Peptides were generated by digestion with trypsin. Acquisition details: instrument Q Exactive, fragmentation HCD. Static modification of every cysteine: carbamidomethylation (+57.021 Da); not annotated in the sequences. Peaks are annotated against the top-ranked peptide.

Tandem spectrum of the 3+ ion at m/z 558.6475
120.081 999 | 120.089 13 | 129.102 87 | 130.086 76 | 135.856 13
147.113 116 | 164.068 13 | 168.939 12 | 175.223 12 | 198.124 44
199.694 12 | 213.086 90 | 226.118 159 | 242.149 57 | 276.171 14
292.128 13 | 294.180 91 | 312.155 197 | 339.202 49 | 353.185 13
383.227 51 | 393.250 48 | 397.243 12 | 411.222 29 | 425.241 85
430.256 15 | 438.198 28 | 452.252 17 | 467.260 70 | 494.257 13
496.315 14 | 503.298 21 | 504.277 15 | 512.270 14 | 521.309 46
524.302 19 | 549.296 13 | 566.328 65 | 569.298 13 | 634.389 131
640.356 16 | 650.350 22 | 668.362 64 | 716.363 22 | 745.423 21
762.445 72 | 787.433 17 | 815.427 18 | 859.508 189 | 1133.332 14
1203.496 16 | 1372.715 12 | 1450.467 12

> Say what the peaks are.
y1 +K	147.113
y2 +F	294.180
y3 +V	393.250
y4 +Q	521.309
y5 +L	634.389
y6 +Q	762.445
y7 +P	859.508
y7²⁺	430.256
b3 +VPD	312.155
b4 +V	411.222
b5 +L	524.302
b7 +SG	668.362
b8 +F	815.427
y1-H2O	129.102
y1-NH3	130.086
y2-H2O	276.171
y4-H2O	503.298
y4-NH3	504.277
y6-NH3	745.423
b7-H2O	650.350
a4	383.227
a5	496.315
a8	787.433
int. PQ-CO	198.124
int. PD	213.086
int. PQ	226.118
int. QL	242.149
int. SGF	292.128
int. PQL	339.202
int. PDVL	425.241
int. PQLQ	467.260
int. PDVLS	512.270
int. PQLQV	566.328
imm(F)	120.081

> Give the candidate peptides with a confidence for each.
* VPDVLSGFPQLQVFK (prob. 99%)

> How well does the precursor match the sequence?
Taking 558.6469 as the calculated m/z, the error equals +1.1 ppm.

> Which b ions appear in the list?
b3, b4, b5, b7 and b8.

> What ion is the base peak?
The m/z 120.081 peak is imm(F), meaning the immonium ion of phenylalanine.

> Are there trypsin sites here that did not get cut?
There are none.